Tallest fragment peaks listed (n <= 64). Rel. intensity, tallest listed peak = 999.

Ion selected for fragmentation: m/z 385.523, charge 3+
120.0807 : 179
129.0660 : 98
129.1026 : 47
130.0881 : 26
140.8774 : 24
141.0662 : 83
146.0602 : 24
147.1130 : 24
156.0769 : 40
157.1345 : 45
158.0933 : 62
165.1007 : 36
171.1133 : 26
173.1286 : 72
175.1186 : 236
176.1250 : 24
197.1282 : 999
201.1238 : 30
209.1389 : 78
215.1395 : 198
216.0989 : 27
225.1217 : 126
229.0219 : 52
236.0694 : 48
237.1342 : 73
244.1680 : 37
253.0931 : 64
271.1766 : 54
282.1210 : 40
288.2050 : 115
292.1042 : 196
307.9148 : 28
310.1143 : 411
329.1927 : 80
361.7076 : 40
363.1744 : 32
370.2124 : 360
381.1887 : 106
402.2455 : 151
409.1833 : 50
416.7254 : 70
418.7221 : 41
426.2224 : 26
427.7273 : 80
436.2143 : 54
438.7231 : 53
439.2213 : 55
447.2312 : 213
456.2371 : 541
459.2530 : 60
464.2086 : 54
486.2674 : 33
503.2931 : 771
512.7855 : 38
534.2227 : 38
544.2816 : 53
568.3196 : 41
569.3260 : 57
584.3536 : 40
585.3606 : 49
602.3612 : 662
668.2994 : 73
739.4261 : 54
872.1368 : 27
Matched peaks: y1 (175.1186) | y3 (329.1927) | y3++ (165.1007) | y6 (544.2816) | b3 (464.2086) | b5 (668.2994) | y1-NH3 (158.0933) | a3 (436.2143) | imm F (120.0807)
Ranking:
  RC[Carbamidomethyl]FFGASPGR - 90%
Chemical formula: C50H75N17O13S; Intensity explained: 11%; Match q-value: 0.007; Protein match: Protein kinase C gamma type (PRKCG, P05129); Position in protein: 336-345; Taxon: Homo sapiens
Probable co-eluting peptide: ELGDHVTNLR, 3+, precursor 385.20. Ions: y2 (288.2050) | y3 (402.2455) | y4 (503.2931) | y5 (602.3612) | y6 (739.4261)

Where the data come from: The biological source of the sample is Homo sapiens. Experimental condition: material: frontal cortex; clinical group: Alzheimer's disease. Cleaved with trypsin. Tandem mass spectra were obtained on Orbitrap Eclipse by means of HCD fragmentation.